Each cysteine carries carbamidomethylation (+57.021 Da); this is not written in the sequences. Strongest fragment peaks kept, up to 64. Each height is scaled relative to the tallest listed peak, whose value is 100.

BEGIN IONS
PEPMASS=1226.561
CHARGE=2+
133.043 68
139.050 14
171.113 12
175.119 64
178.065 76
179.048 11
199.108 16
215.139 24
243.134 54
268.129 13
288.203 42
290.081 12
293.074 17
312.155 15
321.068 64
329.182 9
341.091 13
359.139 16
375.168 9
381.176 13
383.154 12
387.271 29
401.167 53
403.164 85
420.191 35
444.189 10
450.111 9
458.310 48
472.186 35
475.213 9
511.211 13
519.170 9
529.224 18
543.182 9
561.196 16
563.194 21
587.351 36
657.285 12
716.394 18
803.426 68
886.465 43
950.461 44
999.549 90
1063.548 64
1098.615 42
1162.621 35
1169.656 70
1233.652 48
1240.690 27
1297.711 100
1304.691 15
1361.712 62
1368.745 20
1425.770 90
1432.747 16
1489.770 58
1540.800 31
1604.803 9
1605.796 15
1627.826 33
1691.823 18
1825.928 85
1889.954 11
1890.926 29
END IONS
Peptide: LECCPTSDGAGAAVLM(ox)SEEAVIR (confidence 99%)
Bond coverage: 20 of 22
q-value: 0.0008
Stretches of unproven order: L1-E2, P5-T6
Peak identities: 175.119 (y(1)) | 288.203 (y(2)) | 387.271 (y(3)) | 458.310 (y(4)) | 587.351 (y(5)) | 716.394 (y(6)) | 803.426 (y(7)) | 950.461 (y(8)) | 1063.548 (y(9)) | 1162.621 (y(10)) | 1233.652 (y(11)) | 1304.691 (y(12)) | 1361.712 (y(13)) | 1432.747 (y(14)) | 1489.770 (y(15)) | 1604.803 (y(16)) | 1691.823 (y(17)) | 243.134 (b(2)) | 403.164 (b(3)) | 563.194 (b(4)) | 886.465 (y(8)-CH4SO) | 999.549 (y(9)-CH4SO) | 1098.615 (y(10)-CH4SO) | 1169.656 (y(11)-CH4SO) | 1240.690 (y(12)-CH4SO) | 1297.711 (y(13)-CH4SO) | 1368.745 (y(14)-CH4SO) | 1425.770 (y(15)-CH4SO) | 1540.800 (y(16)-CH4SO) | 1627.826 (y(17)-CH4SO) | 1825.928 (y(19)-CH4SO) | 215.139 (a(2)) | 375.168 (a(3)) | 171.113 (int AV) | 199.108 (int PT) | 290.081 (int EC) | 293.074 (int CC-CO) | 321.068 (int CC) | 359.139 (int CPT) | 401.167 (int PTSD) | 450.111 (int ECC) | 519.170 (int CCPT) | 529.224 (int PTSDGA) | 133.043 (imm. C(cam)) | 1605.796 (y(16) 13C)

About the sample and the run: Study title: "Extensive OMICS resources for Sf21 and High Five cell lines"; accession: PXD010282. The study covers Spodoptera frugiperda and Trichoplusia ni. Sample conditions: strain: Sf21; material: cells; extract: tryptic peptides, high pH reversed-phase prefractionated; method: MaxQuant Andromeda peak list, HCD FTMS. Proteins were proteolysed with trypsin. Peaks come from MaxQuant's processed lists, in which most multiply charged fragments are given as 1+.